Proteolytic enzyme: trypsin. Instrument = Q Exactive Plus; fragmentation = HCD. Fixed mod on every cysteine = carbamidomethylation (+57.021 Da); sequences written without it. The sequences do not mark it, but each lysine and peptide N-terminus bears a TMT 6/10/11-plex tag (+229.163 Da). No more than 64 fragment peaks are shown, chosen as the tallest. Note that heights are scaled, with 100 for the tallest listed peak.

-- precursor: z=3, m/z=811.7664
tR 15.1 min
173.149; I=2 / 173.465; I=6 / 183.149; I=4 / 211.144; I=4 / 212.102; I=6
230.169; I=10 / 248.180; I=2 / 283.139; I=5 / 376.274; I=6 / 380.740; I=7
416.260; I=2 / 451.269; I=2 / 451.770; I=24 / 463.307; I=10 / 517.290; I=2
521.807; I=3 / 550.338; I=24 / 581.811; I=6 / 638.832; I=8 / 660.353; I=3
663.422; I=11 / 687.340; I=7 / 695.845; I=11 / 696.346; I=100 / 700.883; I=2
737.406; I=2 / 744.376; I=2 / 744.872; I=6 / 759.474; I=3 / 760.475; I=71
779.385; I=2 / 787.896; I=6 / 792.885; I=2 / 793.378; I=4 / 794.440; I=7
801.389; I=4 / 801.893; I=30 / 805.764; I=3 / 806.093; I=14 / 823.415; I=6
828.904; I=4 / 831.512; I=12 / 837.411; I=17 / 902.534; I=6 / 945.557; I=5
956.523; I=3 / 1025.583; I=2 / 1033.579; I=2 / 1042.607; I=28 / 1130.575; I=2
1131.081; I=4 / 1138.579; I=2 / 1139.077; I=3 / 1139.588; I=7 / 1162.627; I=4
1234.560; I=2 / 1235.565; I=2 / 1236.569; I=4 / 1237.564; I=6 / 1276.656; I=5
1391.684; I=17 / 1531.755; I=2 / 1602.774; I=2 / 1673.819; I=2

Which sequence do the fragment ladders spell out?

A neutral mass of 2432.277 Da follows from the precursor at m/z 811.7664 with charge 3+.

The y ions, taken from the C-terminus, build up from water plus a proton (19.018):
y1 376.274: +357.256 = K(+229.16)
y2 463.307: +87.033 = S
y3 550.338: +87.031 = S
y4 663.422: +113.084 = L/I
y5 760.475: +97.053 = P
y6 831.512: +71.037 = A
y7 945.557: +114.045 = N
y8 1042.607: +97.050 = P
y? 1531.755: +489.148 = a gap, not read here
The whole peptide (MH+) lies 901.53 above the last y ion, matching a gap, not read here

Stepping through the b ions from the N-terminus, beginning from a proton (1.007):
b? 902.534: +901.527 = a gap, not read here
b? 1033.579: +131.045 = M
b? 1276.656: +243.077 = maybe D + Q, or E + N; order not shown
b? 1391.684: +115.028 = D
b? 1602.774: +211.090 = maybe N + P; order not shown
b? 1673.819: +71.045 = A

Together the steps give {901.527}M{243.077}DPNAPLSSK, with each open stretch written as its mass. I and L are not distinguished.

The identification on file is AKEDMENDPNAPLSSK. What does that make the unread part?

901.527 Da is [TMT6plex]-AK[TMT6plex]ED, whose residues add up to 901.527.
243.077 Da is EN, whose residues add up to 243.086.
Total: 2432.283 Da calculated, 2432.277 Da from the precursor.

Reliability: 0.99
Ions assigned: 183.149: internal PL-CO, 211.144: internal PL, 212.102: internal PN, 230.169: tag ion, 283.139: internal PNA, 376.274: y1, 380.740: y5++, 416.260: y6++, 451.770: b4++, 463.307: y2, 517.290: b5++, 521.807: y8++, 550.338: y3, 581.811: b6++, 638.832: b7++, 663.422: y4, 687.340: b8-H2O++, 696.346: b8++, 744.872: b9++, 760.475: y5, 792.885: b10-H2O++, 793.378: b10-NH3++, 801.893: b10++, 805.764: parent-H2O+++, 806.093: parent-NH3+++, 828.904: b11-NH3++, 831.512: y6, 837.411: b11++, 902.534: b4, 945.557: y7, 1025.583: y8-NH3, 1033.579: b5, 1042.607: y8, 1276.656: b7, 1391.684: b8, 1531.755: y12, 1602.774: b10, 1673.819: b11